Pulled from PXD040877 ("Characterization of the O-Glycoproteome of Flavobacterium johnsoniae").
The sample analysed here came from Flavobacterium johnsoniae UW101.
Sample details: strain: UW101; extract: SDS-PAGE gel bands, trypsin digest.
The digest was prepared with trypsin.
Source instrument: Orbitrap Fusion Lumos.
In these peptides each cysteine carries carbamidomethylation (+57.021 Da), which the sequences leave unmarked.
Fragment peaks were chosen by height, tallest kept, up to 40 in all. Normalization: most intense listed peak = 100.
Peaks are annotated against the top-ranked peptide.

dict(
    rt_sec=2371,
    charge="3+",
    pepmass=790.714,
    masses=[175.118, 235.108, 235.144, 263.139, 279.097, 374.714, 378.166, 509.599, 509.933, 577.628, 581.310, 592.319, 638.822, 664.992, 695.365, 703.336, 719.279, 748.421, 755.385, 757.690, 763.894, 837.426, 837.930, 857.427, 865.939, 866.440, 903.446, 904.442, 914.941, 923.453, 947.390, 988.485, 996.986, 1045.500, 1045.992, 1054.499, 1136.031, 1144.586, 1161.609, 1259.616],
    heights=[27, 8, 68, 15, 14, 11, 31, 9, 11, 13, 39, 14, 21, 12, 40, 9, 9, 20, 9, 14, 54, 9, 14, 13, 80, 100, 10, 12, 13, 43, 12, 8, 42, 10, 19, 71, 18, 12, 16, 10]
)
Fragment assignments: 866.440 [y(15)++ isotope] | 865.939 [y(15)++] | 1054.499 [y(18)++] | 235.144 [a(2)+] | 763.894 [y(13)++] | 923.453 [y(16)++] | 996.986 [y(17)++] | 695.365 [y(12)++] | 581.310 [y(10)++] | 378.166 [b(3)+] | 175.118 [y(1)+] | 638.822 [y(11)++] | 748.421 [y(6)+] | 1045.992 [y(18)-NH3++] | 1136.031 [y(19)++] | 1161.609 [y(10)+] | 263.139 [b(2)+] | 592.319 [y(5)+] | 837.930 [y(14)++ isotope] | 279.097 [YD internal] | 757.690 [y(19)+++] | 914.941 [y(16)-NH3++] | 857.427 [y(15)-NH3++] | 664.992 [y(17)+++] | 1144.586 [y(10)-NH3+] | 374.714 [y(6)++] | 903.446 [y(8)-NH3+] | 1045.500 [y(18)-H2O++] | 1259.616 [y(11)-NH3+] | 703.336 [y(18)+++] | 755.385 [y(13)-NH3++] | 837.426 [y(14)++]
Sequence: VYDFDGFHIDQLGDRGNVFR
Estimated probability: 99%
Theoretical neutral mass: 2369.1189 Da; Intensity explained: 91%; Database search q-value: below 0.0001; Source protein: Candidate dextranase Glycoside hydrolase family 66 (Fjoh_4431, A5FBI2); Precursor neutral mass: 2369.120 Da; Stretches of unproven order: Q11-D14, G16-F19